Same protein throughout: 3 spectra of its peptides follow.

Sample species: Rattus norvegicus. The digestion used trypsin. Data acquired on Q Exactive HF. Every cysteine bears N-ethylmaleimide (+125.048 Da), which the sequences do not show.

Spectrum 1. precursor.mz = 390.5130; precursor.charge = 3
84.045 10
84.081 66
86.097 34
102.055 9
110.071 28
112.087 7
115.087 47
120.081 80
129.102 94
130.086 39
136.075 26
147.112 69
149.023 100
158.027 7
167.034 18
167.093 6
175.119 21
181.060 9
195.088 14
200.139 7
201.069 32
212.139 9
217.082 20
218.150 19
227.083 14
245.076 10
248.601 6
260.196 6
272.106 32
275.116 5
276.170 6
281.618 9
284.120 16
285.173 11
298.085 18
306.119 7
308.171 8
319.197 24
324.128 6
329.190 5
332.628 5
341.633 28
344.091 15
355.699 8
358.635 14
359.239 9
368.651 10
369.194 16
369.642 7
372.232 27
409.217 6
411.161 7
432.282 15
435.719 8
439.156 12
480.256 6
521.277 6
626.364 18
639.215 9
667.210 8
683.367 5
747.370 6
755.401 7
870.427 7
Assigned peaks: 147.112 is y1 +K | 218.150 is y2 +A | 319.197 is y3 +T | 432.282 is y4 +I | 285.173 is y5 2+ +H | 626.364 is y6 +G | 755.401 is y7 +E | 870.427 is y8 +D | 435.719 is y8 2+ | 129.102 is y1-H2O | 130.086 is y1-NH3 | 200.139 is y2-H2O | 276.170 is y5-H2O 2+ | 272.106 is a2 | 306.119 is int. EGH-H2O | 308.171 is int. GHI | 324.128 is int. EGH | 409.217 is int. GHIT | 439.156 is int. DEGH | 84.045 is imm. E-H2O | 84.081 is imm. K-NH3 | 86.097 is imm. L/I | 102.055 is imm. E | 110.071 is imm. H
Peptide matches:
- ACDEGHITAK (99%)

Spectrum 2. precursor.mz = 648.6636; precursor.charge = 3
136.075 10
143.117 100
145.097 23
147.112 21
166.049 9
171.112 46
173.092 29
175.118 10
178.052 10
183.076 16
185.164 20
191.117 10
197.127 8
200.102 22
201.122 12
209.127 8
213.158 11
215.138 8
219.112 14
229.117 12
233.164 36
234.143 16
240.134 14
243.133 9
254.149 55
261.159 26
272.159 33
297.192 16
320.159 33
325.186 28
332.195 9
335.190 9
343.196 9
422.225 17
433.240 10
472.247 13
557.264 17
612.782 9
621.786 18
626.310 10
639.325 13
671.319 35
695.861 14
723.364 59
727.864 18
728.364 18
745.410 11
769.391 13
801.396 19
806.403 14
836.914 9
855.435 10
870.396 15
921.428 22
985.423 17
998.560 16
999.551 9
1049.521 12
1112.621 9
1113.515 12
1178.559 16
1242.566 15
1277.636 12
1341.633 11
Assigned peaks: 147.112 is y1 +K | 234.143 is y2 +S | 335.190 is y3 +T | 422.225 is y4 +S | 626.310 is y6 +GF | 723.364 is y7 +P | 870.396 is y8 +M(+15.99) | 985.423 is y9 +D | 1113.515 is y10 +K | 557.264 is y10 2+ | 1242.566 is y11 +E | 621.786 is y11 2+ | 1341.633 is y12 +V | 671.319 is y12 2+ | 727.864 is y13 2+ +I | 801.396 is y14 2+ +F | 836.914 is y15 2+ +A | 171.112 is b2 +GI | 272.159 is b3 +T | 343.196 is b4 +A | 806.403 is y8-CH4SO | 921.428 is y9-CH4SO | 1049.521 is y10-CH4SO | 1178.559 is y11-CH4SO | 612.782 is y11-H2O 2+ | 1277.636 is y12-CH4SO | 695.861 is y13-CH4SO 2+ | 769.391 is y14-CH4SO 2+ | 254.149 is b3-H2O | 325.186 is b4-H2O | 472.247 is b5-H2O | 143.117 is a2 | 145.097 is int. TA-CO | 173.092 is int. TA | 185.164 is int. IV-CO | 191.117 is int. AF-CO | 197.127 is int. IT-H2O | 201.122 is int. VE-CO | 213.158 is int. IV | 215.138 is int. IT | 219.112 is int. AF | 229.117 is int. VE | 233.164 is int. FI-CO | 261.159 is int. FI | 320.159 is int. TAF | 332.195 is int. AFI | 433.240 is int. ITAF | 728.364 is y13 2+ M+1
Peptide matches:
- GITAFIVEKDM(+15.99)PGFSTSK (99%)

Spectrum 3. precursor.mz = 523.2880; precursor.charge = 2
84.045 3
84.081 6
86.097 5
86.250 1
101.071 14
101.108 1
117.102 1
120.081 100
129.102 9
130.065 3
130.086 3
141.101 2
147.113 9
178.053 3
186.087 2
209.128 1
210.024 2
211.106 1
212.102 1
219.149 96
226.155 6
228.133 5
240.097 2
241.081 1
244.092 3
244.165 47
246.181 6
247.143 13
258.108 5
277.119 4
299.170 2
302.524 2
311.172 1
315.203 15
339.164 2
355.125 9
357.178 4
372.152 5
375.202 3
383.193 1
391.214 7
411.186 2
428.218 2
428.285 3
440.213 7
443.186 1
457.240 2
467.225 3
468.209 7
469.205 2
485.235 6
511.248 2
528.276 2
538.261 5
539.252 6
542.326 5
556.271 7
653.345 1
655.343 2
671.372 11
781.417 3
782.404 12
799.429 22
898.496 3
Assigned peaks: 147.113 is y1 +K | 244.165 is y2 +P | 315.203 is y3 +A | 428.285 is y4 +L | 542.326 is y5 +N | 671.372 is y6 +E | 799.429 is y7 +Q | 898.496 is y8 +V | 247.143 is b2 +FV | 375.202 is b3 +Q | 129.102 is y1-H2O | 130.086 is y1-NH3 | 226.155 is y2-H2O | 781.417 is y7-H2O | 782.404 is y7-NH3 | 391.214 is y7-H2O 2+ | 219.149 is a2 | 228.133 is int. VQ | 240.097 is int. QE-H2O | 244.092 is int. EN | 258.108 is int. QE | 299.170 is int. NLA | 339.164 is int. VQE-H2O | 357.178 is int. VQE | 372.152 is int. QEN | 485.235 is int. QENL | 84.045 is imm. E-H2O | 84.081 is imm. K-NH3 | 86.097 is imm. L/I | 101.071 is imm. Q | 101.108 is imm. K | 120.081 is imm. F
Peptide matches:
- FVQENLAPK (99%)

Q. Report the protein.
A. Isovaleryl-CoA dehydrogenase, mitochondrial (Ivd, P12007).

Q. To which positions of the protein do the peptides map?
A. FVQENLAPK (57-65), GITAFIVEKDMPGFSTSK (222-239), ACDEGHITAK (347-356).

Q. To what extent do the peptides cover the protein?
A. 37 of 424 amino acid residues (9%).